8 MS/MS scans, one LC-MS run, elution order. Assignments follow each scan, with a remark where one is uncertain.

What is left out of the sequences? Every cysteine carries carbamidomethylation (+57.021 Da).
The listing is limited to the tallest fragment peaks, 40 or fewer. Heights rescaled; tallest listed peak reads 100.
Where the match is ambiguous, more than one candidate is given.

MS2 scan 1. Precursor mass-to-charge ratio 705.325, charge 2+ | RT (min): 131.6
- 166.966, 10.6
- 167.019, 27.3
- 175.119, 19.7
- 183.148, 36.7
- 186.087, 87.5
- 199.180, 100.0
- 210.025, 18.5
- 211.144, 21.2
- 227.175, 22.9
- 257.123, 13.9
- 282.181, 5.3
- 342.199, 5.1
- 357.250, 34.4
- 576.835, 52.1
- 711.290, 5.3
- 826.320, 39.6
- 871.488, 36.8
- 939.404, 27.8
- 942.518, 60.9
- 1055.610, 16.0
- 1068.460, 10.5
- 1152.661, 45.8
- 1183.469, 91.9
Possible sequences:
- LLDELDEDYER: 0.99
Mods: none; Source protein: ParA family protein (PP_5070, Q88CW0)
Peak identities: 199.180 -> a2, 1183.469 -> y9, 826.320 -> y6, 939.404 -> y7, 227.175 -> b2, 175.119 -> y1, 1068.460 -> y8, 711.290 -> y5, 342.199 -> b3
Looks chimeric with: ANAPLASADGLAPLK (2+), giving 186.087 -> b2, 257.123 -> b3, 357.250 -> y3, 871.488 -> y9, 942.518 -> y10, 1055.610 -> y11, 1152.661 -> y12

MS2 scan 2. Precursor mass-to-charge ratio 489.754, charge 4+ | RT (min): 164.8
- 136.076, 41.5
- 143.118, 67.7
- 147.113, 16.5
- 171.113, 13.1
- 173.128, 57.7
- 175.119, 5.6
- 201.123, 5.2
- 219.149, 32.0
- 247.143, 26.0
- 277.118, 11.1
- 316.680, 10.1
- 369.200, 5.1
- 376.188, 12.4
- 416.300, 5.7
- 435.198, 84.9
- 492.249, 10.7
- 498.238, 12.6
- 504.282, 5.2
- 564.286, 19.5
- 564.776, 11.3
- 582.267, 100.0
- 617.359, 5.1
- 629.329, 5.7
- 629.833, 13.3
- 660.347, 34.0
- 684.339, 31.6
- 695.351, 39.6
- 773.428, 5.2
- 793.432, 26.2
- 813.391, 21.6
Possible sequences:
- AFGREVIAEGLESVEHGR: 0.90
Mods: none; Source protein: Sensory box protein (PP_2258, Q88KN2)
Peak identities: 660.347 -> b6, 684.339 -> y6, 813.391 -> y7, 498.238 -> y4, 492.249 -> y9^2, 175.119 -> y1, 773.428 -> b7, 369.200 -> y3
Looks chimeric with: RYDFILQDFHLGDGKK (4+), giving 147.113 -> y1, 435.198 -> b3, 582.267 -> b4, 617.359 -> y6, 695.351 -> b5

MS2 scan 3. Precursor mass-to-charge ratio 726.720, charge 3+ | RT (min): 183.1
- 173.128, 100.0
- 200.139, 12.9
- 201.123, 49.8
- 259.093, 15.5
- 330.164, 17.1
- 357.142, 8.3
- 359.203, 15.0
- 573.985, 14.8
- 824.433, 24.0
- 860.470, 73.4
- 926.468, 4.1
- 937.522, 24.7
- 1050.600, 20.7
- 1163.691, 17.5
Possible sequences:
- SLEEPSGDTVLLLVTHQPSR: 0.90
Mods: none; Source protein: DNA polymerase III subunit delta' (holB, Q88LG7)
Peak identities: 173.128 -> a2, 860.470 -> y16^2, 201.123 -> b2, 937.522 -> y8, 824.433 -> y7, 1050.600 -> y9, 1163.691 -> y10, 330.164 -> b3, 259.093 -> internal EE, 359.203 -> y3, 357.142 -> internal PSGD

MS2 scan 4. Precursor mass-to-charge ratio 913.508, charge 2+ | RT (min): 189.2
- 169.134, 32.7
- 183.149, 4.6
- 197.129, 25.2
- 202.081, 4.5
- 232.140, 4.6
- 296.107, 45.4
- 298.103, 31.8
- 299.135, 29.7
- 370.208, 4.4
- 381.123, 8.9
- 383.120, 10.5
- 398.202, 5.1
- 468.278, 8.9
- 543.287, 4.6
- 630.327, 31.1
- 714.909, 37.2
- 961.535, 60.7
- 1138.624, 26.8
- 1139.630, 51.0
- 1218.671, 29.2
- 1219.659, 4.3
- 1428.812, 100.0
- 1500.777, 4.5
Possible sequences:
- NSPVPIGTVPIYQALEK: 0.90
Mods: none; Source protein: Phosphomethylpyrimidine synthase (thiC, Q88DA5)
Peak identities: 1428.812 -> y13, 961.535 -> y8, 714.909 -> y13^2, 169.134 -> internal PV-CO, 299.135 -> b3, 1218.671 -> y11, 197.129 -> internal PV, 468.278 -> internal PIGTV, 398.202 -> b4, 202.081 -> b2, 370.208 -> a4

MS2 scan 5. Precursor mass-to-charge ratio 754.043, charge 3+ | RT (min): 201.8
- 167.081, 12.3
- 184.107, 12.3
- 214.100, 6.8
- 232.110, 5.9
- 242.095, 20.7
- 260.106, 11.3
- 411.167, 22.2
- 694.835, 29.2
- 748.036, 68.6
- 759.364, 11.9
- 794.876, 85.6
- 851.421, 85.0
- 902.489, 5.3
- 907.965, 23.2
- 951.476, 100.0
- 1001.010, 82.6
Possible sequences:
- QMVSLLAEYGANRDFSFVGR: 0.90
Mods: none; Source protein: Aminotransferase (tyrB, Q88LG1)
Peak identities: 951.476 -> y17^2, 794.876 -> y14^2, 851.421 -> y15^2, 1001.010 -> y18^2, 748.036 -> prec-H2O^3, 694.835 -> y12^2, 907.965 -> y16^2, 242.095 -> b2-H2O, 759.364 -> y13^2, 260.106 -> b2, 232.110 -> a2

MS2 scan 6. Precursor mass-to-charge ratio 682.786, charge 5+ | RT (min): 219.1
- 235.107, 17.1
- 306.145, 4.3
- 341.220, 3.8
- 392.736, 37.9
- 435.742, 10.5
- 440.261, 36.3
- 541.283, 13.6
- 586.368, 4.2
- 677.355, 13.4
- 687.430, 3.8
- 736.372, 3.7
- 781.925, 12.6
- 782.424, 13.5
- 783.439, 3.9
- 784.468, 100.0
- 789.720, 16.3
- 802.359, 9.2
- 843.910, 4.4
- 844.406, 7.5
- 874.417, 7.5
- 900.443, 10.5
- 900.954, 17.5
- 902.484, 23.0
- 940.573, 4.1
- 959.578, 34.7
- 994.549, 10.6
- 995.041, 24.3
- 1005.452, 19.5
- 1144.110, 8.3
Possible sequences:
- IVFLHHVLPGPASQSYGLAVAQLAGVPTAVIQR: 0.60
- something unlisted: 0.40
Peak identities: 784.468 -> y7, 392.736 -> y7^2, 959.578 -> b8, 902.484 -> b17^2, 994.549 -> b19^2, 586.368 -> y5, 940.573 -> y9, 783.439 -> b15-H2O^2, 341.220 -> internal VIQ

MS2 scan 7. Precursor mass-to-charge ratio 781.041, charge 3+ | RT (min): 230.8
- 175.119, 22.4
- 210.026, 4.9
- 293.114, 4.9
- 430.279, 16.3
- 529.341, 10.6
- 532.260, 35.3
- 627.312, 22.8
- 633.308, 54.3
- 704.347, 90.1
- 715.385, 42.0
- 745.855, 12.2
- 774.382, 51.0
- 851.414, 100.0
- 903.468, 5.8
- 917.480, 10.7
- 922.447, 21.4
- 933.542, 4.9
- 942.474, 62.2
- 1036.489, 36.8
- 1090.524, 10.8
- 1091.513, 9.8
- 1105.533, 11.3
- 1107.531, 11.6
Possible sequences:
- MPEVGIFPAYEANAFATGWNR: 0.99
Mods: none; Source protein: Protease HtpX (htpX, Q88LQ8)
Peak identities: 851.414 -> y7, 704.347 -> y6, 942.474 -> b9, 633.308 -> y5, 774.382 -> b7, 1036.489 -> y9, 532.260 -> y4, 627.312 -> b6, 175.119 -> y1, 922.447 -> y8, 1107.531 -> y10, 1105.533 -> b10, 293.114 -> internal YE

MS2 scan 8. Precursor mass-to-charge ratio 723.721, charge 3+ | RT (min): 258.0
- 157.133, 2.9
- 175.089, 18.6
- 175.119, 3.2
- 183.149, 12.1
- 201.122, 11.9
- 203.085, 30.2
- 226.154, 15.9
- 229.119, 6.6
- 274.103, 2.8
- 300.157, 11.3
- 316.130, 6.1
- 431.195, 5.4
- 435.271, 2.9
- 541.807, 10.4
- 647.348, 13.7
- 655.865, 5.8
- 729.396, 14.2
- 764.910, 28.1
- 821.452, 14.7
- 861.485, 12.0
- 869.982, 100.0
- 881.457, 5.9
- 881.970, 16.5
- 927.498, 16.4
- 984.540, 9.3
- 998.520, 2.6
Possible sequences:
- MALDPLAFVEPLLNRDQAR: 0.99
Mods: none; Source protein: Glycosyl transferase (PP_4938, Q88D89)
Peak identities: 869.982 -> y15^2, 203.085 -> b2, 764.910 -> y13^2, 175.089 -> a2, 927.498 -> y16^2, 821.452 -> y14^2, 729.396 -> y12^2, 647.348 -> y11-NH3^2, 201.122 -> internal LD-CO, 300.157 -> internal ALD, 541.807 -> y9^2, 229.119 -> internal LD, 655.865 -> y11^2, 431.195 -> b4, 175.119 -> y1

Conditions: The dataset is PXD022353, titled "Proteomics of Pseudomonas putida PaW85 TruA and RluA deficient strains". Origin (species): Pseudomonas putida KT2440. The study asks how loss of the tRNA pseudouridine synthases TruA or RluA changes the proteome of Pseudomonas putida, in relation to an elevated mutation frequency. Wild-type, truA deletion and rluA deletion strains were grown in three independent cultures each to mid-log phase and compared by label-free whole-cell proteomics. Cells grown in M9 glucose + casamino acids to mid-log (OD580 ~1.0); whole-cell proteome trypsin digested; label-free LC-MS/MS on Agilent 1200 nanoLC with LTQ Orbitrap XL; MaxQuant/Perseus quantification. Experimental condition: strain: PaW85 (KT2440 isogenic); material: whole cells; genotype: rluA deletion; medium: M9 glucose + casamino acids; time: mid-log phase. The digesting enzyme was trypsin. Instrument: LTQ Orbitrap XL.